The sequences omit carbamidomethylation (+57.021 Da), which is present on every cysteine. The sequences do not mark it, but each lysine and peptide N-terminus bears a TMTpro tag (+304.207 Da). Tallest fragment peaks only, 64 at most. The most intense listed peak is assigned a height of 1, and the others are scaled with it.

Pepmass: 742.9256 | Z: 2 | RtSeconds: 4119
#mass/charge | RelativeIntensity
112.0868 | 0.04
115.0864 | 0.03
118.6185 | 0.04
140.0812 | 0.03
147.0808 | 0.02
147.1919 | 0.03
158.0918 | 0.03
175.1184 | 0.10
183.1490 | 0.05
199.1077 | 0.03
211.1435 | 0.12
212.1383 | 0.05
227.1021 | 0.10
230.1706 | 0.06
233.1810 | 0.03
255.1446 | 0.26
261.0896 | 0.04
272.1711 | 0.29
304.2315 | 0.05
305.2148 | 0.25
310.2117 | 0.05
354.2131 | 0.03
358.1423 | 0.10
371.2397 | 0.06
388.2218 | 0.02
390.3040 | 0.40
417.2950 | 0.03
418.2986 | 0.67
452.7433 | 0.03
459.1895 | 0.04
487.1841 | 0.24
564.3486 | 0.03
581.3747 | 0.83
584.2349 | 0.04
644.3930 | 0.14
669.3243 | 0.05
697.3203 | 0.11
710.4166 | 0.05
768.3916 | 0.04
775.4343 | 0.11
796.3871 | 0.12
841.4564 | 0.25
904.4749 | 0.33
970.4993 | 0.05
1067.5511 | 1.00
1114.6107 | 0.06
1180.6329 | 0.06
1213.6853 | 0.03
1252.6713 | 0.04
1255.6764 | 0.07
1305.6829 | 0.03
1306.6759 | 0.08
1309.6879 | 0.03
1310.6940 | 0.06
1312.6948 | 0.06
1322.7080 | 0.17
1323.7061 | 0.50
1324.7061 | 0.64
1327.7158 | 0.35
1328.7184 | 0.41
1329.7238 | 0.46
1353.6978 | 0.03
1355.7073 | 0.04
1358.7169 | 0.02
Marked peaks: 175.12 -> y1 +R | 272.17 -> y2 +P | 371.24 -> y3 +V | 581.37 -> y5 +PL | 710.42 -> y6 +E | 841.46 -> y7 +M | 970.50 -> y8 +E | 1067.55 -> y9 +P | 418.30 -> b1 +L | 644.39 -> b3 +PE | 775.43 -> b4 +M | 904.47 -> b5 +E | 1114.61 -> b7 +PL | 1213.69 -> b8 +V | 158.09 -> y1-NH3 | 255.14 -> y2-NH3 | 354.21 -> y3-NH3 | 564.35 -> y5-NH3 | 390.30 -> a1 | 183.15 -> int PL-CO | 199.11 -> int PE-CO | 211.14 -> int PL | 227.10 -> int PE | 261.09 -> int EM | 310.21 -> int PLV | 358.14 -> int PEM | 487.18 -> int PEME | 584.23 -> int PEMEP | 697.32 -> int PEMEPL | 112.09 -> R-NH3 immonium | 305.21 -> whole tag
ID: LPEMEPLVPR 0.99
Modifications: only the fixed ones; Elemental formula: C61[13C]7H114N14[15N]2O18S; Calculated monoisotopic mass: 1483.8393 Da; Matched intensity: 61%; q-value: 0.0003; Species: Homo sapiens; Measured neutral mass: 1483.837 Da; Order not fixed by the main ion series: P6-L7

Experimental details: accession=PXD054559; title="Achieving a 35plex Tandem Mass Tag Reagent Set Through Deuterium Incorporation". Derived from Homo sapiens. Sample conditions: material: cells. The proteins had been digested by trypsin. Fragmentation | HCD.